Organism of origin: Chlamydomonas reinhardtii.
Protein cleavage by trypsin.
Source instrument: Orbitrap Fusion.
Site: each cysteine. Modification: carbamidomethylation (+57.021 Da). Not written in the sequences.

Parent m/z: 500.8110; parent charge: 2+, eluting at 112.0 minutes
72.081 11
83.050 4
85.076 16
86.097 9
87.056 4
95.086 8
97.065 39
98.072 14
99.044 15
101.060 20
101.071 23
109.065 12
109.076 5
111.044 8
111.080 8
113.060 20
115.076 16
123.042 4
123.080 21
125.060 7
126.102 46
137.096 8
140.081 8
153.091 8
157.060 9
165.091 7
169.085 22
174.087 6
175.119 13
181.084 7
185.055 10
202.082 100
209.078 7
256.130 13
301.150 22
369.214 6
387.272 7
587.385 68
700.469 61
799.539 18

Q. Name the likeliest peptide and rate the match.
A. SNVLSLLVR
Conf.: 0.99
Runners-up: none

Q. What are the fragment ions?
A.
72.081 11 immonium V
83.050 4 n/a
85.076 16 n/a
86.097 9 immonium L/I
87.056 4 immonium N
95.086 8 n/a
97.065 39 n/a
98.072 14 n/a
99.044 15 n/a
101.060 20 n/a
101.071 23 n/a
109.065 12 n/a
109.076 5 n/a
111.044 8 n/a
111.080 8 n/a
113.060 20 n/a
115.076 16 n/a
123.042 4 n/a
123.080 21 n/a
125.060 7 n/a
126.102 46 n/a
137.096 8 n/a
140.081 8 n/a
153.091 8 n/a
157.060 9 n/a
165.091 7 n/a
169.085 22 n/a
174.087 6 a2
175.119 13 y1
181.084 7 n/a
185.055 10 b2-NH3
202.082 100 b2
209.078 7 n/a
256.130 13 n/a
301.150 22 b3
369.214 6 n/a
387.272 7 y3
587.385 68 y5
700.469 61 y6
799.539 18 y7

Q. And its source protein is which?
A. Pherophorin domain-containing protein (CHLRE_11g468362v5, A0A2K3D850), residues 225 to 233.